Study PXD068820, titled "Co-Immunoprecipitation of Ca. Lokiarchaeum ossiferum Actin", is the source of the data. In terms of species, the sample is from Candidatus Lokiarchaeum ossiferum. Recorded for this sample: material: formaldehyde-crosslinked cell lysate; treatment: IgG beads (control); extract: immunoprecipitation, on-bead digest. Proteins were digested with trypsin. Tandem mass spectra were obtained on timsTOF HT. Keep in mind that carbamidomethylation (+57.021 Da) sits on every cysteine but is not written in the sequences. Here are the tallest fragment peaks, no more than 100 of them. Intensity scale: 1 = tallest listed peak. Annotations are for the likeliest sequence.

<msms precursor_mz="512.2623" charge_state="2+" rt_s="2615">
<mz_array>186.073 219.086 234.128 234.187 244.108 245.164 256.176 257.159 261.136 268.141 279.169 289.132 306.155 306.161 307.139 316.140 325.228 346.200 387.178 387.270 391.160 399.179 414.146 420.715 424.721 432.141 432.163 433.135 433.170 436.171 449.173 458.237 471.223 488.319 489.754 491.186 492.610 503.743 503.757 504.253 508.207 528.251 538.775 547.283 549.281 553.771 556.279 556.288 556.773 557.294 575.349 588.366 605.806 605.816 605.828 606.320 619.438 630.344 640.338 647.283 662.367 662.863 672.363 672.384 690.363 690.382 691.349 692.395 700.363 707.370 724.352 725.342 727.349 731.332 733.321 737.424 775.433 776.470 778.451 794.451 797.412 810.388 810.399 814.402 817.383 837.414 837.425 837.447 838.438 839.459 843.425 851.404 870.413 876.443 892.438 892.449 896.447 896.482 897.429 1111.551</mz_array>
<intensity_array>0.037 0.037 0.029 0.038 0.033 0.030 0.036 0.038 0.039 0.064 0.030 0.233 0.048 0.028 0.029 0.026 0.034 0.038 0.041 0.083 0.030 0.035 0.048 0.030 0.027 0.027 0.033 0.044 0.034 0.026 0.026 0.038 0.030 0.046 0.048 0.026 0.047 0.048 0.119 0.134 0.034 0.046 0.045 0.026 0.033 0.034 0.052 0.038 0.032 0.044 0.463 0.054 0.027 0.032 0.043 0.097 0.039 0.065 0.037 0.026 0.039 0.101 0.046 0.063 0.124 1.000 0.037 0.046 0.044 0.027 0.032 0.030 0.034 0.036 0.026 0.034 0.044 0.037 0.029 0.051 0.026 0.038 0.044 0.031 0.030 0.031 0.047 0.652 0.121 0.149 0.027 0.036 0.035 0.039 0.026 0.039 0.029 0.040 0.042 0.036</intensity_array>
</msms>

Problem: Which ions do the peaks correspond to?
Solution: {"387.270": "y3", "488.319": "y4", "575.349": "y5", "690.382": "y6", "837.447": "y7", "449.173": "b3", "256.176": "y2-H2O", "257.159": "y2-NH3", "279.169": "y5-H2O++", "672.363": "y6-H2O", "316.140": "b2-H2O", "306.161": "a2", "503.757": "prec-NH3++"}

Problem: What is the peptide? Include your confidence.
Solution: WFDSTLVR (confident, 99%)